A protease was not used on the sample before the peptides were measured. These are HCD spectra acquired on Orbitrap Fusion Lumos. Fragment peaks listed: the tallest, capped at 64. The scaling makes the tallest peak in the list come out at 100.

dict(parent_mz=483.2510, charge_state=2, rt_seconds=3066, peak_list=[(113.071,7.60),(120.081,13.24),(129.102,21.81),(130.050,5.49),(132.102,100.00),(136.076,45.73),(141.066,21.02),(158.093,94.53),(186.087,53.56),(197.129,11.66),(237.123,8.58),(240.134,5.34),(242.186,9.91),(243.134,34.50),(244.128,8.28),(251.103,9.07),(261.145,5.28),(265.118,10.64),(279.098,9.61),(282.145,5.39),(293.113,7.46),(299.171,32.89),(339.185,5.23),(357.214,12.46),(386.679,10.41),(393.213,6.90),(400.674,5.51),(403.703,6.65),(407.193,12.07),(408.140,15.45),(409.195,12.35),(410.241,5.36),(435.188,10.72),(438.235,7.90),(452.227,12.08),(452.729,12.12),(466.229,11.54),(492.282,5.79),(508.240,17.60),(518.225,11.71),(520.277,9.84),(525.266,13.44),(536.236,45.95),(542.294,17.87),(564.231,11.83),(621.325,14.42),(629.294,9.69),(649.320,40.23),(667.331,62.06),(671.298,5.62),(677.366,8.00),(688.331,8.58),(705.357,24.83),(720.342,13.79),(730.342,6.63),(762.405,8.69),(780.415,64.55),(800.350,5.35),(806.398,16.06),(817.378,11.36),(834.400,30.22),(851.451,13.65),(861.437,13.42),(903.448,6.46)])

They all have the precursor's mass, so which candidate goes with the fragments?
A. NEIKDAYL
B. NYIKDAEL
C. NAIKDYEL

C
Matching the b and y ions to the spectrum gives 3 for A, 5 for B and 10 for C.

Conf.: 0.99
Marked peaks: y1 at 132.102, Y immonium at 136.076, a2 at 158.093, b2 at 186.087, internal IK at 242.186, y2-H2O at 243.134, internal KD at 244.128, internal DY-CO at 251.103, y2 at 261.145, internal YE-CO at 265.118, internal DY at 279.098, b3-NH3 at 282.145, internal YE at 293.113, b3 at 299.171, internal IKD at 357.214, internal KDY at 407.193, internal DYE at 408.140, b4-NH3 at 410.241, internal IKDY at 520.277, b5-NH3 at 525.266, internal KDYE at 536.236, b5 at 542.294, y5-H2O at 649.320, y5 at 667.331, a6 at 677.366, b6-NH3 at 688.331, b6 at 705.357, y6-H2O at 762.405, y6 at 780.415, b7-NH3 at 817.378, b7 at 834.400, y7 at 851.451